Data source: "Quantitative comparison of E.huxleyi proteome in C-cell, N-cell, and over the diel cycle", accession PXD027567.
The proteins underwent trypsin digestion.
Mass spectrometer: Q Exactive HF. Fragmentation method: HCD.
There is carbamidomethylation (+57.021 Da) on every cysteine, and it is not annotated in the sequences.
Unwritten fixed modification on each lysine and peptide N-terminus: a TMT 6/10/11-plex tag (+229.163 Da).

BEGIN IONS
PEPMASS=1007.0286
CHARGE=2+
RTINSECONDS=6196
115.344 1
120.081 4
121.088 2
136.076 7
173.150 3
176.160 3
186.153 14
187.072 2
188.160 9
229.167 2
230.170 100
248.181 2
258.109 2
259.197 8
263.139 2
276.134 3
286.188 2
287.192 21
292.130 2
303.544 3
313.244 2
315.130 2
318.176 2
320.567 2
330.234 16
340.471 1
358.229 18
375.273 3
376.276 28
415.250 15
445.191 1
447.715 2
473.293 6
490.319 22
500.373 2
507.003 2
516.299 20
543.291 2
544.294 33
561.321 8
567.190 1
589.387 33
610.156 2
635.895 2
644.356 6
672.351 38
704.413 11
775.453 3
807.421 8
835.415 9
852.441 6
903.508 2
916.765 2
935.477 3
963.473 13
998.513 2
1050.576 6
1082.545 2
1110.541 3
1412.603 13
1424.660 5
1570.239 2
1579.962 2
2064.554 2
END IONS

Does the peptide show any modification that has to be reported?
No, none to report.

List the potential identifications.
GAGEQYQFQADVNK
Chance of being right: 0.99

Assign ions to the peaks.
120.081  immonium F
136.076  immonium Y
187.072  int GE
230.170  intact tag
258.109  int EQ
259.197  a1
276.134  int QF
287.192  b1
292.130  int QY
315.130  int GEQ
330.234  a2
358.229  b2
376.276  y1
415.250  b3
473.293  y2-NH3
490.319  y2
516.299  a4
544.294  b4
589.387  y3
644.356  a5
672.351  b5
704.413  y4
775.453  y5
807.421  a6
835.415  b6
903.508  y6
935.477  a7
963.473  b7
998.513  precursor-NH3 2+
1050.576  y7
1082.545  a8
1110.541  b8
1424.660  b11

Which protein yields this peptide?
Histidine kinase/HSP90-like ATPase domain-containing protein (EMIHUDRAFT_449776, R1D521), residues 45 to 58 (not unique: other genes encoding it, 1).

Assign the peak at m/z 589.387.
The signal at m/z 589.387 is annotated y3: the last 3 residues (VNK), charge 1+.